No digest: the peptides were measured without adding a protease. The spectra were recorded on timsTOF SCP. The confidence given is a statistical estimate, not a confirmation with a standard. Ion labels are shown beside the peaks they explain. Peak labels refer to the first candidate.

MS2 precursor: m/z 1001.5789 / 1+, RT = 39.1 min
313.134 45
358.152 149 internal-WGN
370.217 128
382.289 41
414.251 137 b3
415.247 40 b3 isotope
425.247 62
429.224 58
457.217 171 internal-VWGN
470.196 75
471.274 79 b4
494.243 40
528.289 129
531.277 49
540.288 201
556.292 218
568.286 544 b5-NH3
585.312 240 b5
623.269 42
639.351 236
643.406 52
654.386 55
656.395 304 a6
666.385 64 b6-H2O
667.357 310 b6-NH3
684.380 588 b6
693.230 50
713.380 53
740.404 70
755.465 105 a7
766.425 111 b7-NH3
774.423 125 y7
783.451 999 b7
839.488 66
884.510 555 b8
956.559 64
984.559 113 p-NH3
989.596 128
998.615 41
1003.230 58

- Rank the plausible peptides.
  KVWGNVVTV
Certainty: 99%

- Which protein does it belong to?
  Heterogeneous nuclear ribonucleoprotein R (HNRNPR, O43390), residues 315 to 323.

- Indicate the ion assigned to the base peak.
  m/z 783.451 is b7: the first 7 residues (KVWGNVV), charge 1+.

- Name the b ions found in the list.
  b3, b4, b5, b6, b7 and b8.